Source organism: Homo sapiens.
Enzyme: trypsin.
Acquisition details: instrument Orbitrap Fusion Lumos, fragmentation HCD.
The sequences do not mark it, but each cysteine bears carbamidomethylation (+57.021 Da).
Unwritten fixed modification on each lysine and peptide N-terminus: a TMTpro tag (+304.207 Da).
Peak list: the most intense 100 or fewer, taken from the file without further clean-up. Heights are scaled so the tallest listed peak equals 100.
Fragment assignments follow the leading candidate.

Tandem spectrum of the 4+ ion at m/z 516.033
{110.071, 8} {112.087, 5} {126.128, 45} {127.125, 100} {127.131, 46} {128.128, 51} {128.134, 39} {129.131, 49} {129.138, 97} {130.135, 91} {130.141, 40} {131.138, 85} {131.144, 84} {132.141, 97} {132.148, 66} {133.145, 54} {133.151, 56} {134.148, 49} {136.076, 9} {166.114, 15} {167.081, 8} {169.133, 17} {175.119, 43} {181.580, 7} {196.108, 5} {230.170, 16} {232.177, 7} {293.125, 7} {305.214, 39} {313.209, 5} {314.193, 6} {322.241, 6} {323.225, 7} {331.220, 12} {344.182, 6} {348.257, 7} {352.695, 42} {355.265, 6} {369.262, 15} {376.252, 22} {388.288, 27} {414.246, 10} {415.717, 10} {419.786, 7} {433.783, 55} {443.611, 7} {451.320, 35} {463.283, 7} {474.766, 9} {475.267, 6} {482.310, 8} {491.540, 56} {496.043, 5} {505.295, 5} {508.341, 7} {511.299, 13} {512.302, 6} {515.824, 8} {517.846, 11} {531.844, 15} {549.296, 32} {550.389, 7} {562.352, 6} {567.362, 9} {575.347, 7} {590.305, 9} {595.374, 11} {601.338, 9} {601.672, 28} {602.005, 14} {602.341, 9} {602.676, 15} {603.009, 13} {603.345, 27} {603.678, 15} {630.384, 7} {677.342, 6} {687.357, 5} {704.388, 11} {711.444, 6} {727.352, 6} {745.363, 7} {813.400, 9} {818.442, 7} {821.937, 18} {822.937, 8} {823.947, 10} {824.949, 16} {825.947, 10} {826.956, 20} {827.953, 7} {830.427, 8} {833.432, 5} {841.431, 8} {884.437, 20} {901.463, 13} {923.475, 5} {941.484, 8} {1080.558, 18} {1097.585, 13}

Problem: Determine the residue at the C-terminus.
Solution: Arginine (R)

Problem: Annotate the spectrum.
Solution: 112.09 R-NH3 immonium; 126.13 reporter; 127.13 reporter; 127.13 reporter; 128.13 reporter; 128.13 reporter; 129.13 reporter; 129.14 reporter; 130.14 reporter; 130.14 reporter; 131.14 reporter; 131.14 reporter; 132.14 reporter; 132.15 reporter; 133.15 reporter; 133.15 reporter; 134.15 reporter; 166.11 y(2)++; 175.12 y(1); 305.21 tag ion; 313.21 y(2)-H2O; 314.19 y(2)-NH3; 331.22 y(2); 344.18 y(5)-NH3++; 352.70 y(5)++; 369.26 b(1)++; 415.72 y(7)-H3PO4++; 433.78 b(2)++; 482.31 b(3)++; 491.54 precursor-H3PO4++++; 531.84 b(4)++; 549.30 y(10)-H3PO4++; 567.36 b(5)++; 590.31 y(4)-NH3; 630.38 b(7)-H3PO4++; 687.36 y(5)-NH3; 704.39 y(5); 830.43 y(7)-H3PO4; 901.46 y(8)-H3PO4; 1097.59 y(10)-H3PO4

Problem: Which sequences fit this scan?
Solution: KEPVAGS[Phospho]PFERR
Confidence in the match: 99%
Not ruled out: none

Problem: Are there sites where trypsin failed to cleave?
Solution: 2; cleavage was missed after K1 and R11.

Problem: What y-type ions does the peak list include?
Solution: y1, y2 and y5.